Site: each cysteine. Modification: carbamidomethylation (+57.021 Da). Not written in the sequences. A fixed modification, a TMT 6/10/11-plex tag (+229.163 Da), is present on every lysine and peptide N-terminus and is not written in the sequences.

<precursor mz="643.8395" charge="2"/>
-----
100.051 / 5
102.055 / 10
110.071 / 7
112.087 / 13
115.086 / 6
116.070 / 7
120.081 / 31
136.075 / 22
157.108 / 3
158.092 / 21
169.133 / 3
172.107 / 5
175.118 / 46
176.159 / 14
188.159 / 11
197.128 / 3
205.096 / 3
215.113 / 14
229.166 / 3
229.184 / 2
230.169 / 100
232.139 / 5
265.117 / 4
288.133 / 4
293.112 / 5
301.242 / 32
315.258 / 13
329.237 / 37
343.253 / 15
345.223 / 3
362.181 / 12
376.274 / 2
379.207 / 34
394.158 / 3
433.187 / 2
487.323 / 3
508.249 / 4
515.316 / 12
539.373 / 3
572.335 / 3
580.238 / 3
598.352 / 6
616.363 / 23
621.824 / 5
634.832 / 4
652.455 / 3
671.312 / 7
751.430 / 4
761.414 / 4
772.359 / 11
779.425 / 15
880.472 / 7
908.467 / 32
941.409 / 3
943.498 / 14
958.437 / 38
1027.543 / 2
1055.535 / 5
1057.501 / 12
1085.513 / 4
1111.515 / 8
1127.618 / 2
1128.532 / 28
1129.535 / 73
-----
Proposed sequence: VWTYEFGR (confidence 0.99)
Theoretical neutral mass: 1285.6658 Da
Explained intensity: 70%
Bonds covered: 7 of 7
Protein match: FAS1 domain-containing protein (NEMVEDRAFT_v1g238669, A7RJ38)
Organism: Nematostella vectensis
Neutral mass: 1285.664 Da
Order not shown by the fragments: none
Annotation:
- 175.12: y(1)
- 232.14: y(2)
- 379.21: y(3)
- 508.25: y(4)
- 671.31: y(5)
- 772.36: y(6)
- 958.44: y(7)
- 329.24: b(1)
- 515.32: b(2)
- 616.36: b(3)
- 779.43: b(4)
- 908.47: b(5)
- 1055.54: b(6)
- 157.11: y(1)-18
- 158.09: y(1)-17
- 215.11: y(2)-17
- 362.18: y(3)-17
- 941.41: y(7)-17
- 598.35: b(3)-18
- 761.41: b(4)-18
- 301.24: a(1)
- 487.32: a(2)
- 751.43: a(4)
- 880.47: a(5)
- 1027.54: a(6)
- 634.83: prec-18(2+)
- 205.10: internal FG
- 265.12: internal TY
- 288.13: internal WT
- 293.11: internal YE
- 394.16: internal TYE
- 580.24: internal WTYE
- 102.06: Imm-E
- 112.09: Imm-R-17
- 120.08: Imm-F
- 136.08: Imm-Y
- 230.17: intact tag

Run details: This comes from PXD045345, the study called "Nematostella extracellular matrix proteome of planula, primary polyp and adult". The sample was sourced from Nematostella vectensis. Sample details: material: decellularized mesoglea (extracellular matrix). The sample was digested using trypsin. The mass spectrometer used for acquisition was Q Exactive.